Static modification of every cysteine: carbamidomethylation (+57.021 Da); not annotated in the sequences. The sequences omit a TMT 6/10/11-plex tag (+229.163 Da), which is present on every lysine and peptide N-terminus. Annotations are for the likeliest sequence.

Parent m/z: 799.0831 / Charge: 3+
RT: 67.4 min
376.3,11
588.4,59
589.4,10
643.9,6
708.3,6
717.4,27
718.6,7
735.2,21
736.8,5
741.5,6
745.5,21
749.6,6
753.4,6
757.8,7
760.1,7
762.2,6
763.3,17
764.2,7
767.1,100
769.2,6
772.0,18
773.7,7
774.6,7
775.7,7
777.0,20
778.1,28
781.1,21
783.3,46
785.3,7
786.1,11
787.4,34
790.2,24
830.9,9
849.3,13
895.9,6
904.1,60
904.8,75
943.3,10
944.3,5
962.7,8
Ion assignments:
mz,ion
376.3,y1
588.4,y3
735.2,y4
849.3,y5
785.3,b5
943.3,b7
643.9,b10++
773.7,b12++
830.9,b13++
904.8,b14++
753.4,y11-H2O++
708.3,b11-H2O++
717.4,b11++ or y4-H2O
589.4,y3 iso1
944.3,b7 iso1
Top hit: TPQQTSASQQM[Oxidation]LNFPDK
Estimated probability: 0.99
Next best: none close
Calculated monoisotopic mass: 2394.2255 Da
Error: +0.8 ppm
Explained intensity: 36%
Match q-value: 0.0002
Order not shown by the fragments: T1-T5, S6-A7, S8-Q10, M11-L12, P15-D16

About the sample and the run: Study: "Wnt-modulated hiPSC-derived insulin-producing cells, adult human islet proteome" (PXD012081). In terms of species, the sample is from Homo sapiens. Recorded for this sample: run type: fraction series; material: hiPSC-derived pancreatic endocrine cells and adult pancreatic islets (mixed in TMT pool); extract: basic pH reversed-phase peptide fraction. Peptides were produced with trypsin as the protease. Spectra were acquired by CID fragmentation; the instrument was Orbitrap Fusion. Expect fragment mass errors of up to 0.5 m/z.